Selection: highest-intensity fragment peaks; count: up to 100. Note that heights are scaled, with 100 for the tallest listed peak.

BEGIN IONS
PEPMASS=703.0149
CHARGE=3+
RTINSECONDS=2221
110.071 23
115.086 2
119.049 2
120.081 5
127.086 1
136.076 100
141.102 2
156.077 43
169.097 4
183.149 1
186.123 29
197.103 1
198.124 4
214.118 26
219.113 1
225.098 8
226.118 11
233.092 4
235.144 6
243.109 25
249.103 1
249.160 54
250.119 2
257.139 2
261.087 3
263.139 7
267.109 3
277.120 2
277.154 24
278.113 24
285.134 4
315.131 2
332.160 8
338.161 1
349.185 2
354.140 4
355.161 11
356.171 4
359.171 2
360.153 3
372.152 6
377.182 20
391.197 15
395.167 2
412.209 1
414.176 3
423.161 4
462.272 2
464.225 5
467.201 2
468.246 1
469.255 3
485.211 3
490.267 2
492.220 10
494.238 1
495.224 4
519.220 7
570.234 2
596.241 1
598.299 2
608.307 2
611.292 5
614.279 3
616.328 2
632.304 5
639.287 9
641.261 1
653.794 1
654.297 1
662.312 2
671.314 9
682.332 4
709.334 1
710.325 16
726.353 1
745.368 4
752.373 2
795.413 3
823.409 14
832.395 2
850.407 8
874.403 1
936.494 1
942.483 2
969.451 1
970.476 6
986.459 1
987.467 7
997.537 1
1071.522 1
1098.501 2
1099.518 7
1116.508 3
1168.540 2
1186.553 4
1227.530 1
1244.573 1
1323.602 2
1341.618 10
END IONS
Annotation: 156.077 y1; 243.109 y2; 372.152 y3; 519.220 y4; 632.304 y5; 850.407 y7; 987.467 y8; 494.238 y8^2+; 1116.508 y9; 1244.573 y10; 1341.618 y11; 671.314 y11^2+; 277.154 b2; 391.197 b3; 490.267 b4; 225.098 y2-H2O; 354.140 y3-H2O; 832.395 y7-H2O; 969.451 y8-H2O; 1098.501 y9-H2O; 1227.530 y10-NH3; 614.279 y10-NH3^2+; 1323.602 y11-H2O; 662.312 y11-H2O^2+; 249.160 a2; 462.272 a4; 186.123 internal NV-CO; 198.124 internal PQ-CO; 214.118 internal NV; 219.113 internal FA; 226.118 internal PQ; 235.144 internal VY-CO; 250.119 internal YN-CO; 257.139 internal HF-CO; 263.139 internal VY; 267.109 internal EH; 277.120 internal FE; 278.113 internal YN; 285.134 internal HF; 355.161 internal PQE; 356.171 internal HFA; 377.182 internal YNV; 395.167 internal QEH; 414.176 internal EHF; 468.246 internal LPQE; 469.255 internal HFAL; 485.211 internal EHFA; 492.220 internal PQEH; 639.287 internal PQEHF; 710.325 internal PQEHFA; 110.071 imm H; 120.081 imm F; 136.076 imm Y
Proposed sequence: IYNVYLPQEHFALFESH
Probability: 99%
Chemical formula: C101H139N23O27; Calculated monoisotopic mass: 2106.0211 Da; Matched intensity: 82%; Bonds covered: 13 of 16; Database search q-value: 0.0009; Stretches of unproven order: I1-Y2, Y5-L6, F11-A12

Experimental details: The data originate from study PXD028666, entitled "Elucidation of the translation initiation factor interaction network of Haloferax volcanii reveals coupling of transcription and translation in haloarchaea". The specimen is from Haloferax volcanii. Experimental condition: material: cytoplasmic extract, nickel affinity eluate; extract: His6-tag co-affinity isolation, tryptic digest. Digest: trypsin. Data were collected with HCD fragmentation on LTQ Orbitrap Velos.